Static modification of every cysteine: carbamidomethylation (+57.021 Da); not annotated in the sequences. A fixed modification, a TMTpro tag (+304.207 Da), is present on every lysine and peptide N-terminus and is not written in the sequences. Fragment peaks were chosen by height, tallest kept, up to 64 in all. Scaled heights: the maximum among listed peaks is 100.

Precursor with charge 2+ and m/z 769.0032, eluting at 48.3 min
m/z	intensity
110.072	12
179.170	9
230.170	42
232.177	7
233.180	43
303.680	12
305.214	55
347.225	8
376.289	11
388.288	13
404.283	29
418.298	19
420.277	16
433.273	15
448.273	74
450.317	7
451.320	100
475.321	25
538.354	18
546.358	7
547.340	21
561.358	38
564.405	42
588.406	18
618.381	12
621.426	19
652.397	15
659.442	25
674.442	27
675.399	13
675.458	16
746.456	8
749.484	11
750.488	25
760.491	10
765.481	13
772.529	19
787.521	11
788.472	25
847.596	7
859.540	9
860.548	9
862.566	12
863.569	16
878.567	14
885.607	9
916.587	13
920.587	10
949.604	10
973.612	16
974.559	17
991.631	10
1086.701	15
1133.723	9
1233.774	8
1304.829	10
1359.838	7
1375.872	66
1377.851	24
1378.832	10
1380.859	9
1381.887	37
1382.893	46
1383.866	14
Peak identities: 305.21 [cleaved tag], 376.29 [a1], 404.28 [b1], 451.32 [y1], 475.32 [b2], 538.35 [y2], 588.41 [b3], 652.40 [y3], 659.44 [b4], 760.49 [precursor-NH3++], 765.48 [y4], 772.53 [b5], 860.55 [y5-H2O], 878.57 [y5], 885.61 [b6], 949.60 [y6], 1133.72 [y8]
First choice: VALALLNSK (99%)
Molecular formula: C58[13C]14H127N13[15N]4O18
Calculated monoisotopic mass: 1535.9896 Da
Precursor mass error: +1.5 ppm
Backbone bonds with an ion: 8 of 8
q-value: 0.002
Source protein: Zinc finger protein 40 (HIVEP1, P15822)
Residues: 1984-1992
Organism: Homo sapiens
Order not shown by the fragments: none

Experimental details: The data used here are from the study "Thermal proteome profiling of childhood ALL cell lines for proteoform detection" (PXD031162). organism=Homo sapiens. Sample conditions: material: cells; health: childhood B cell precursor acute lymphoblastic leukemia; extract: soluble protein after heat treatment; fraction: 56. The protease here was trypsin. Fragment spectra were generated by HCD and measured on Q Exactive HF.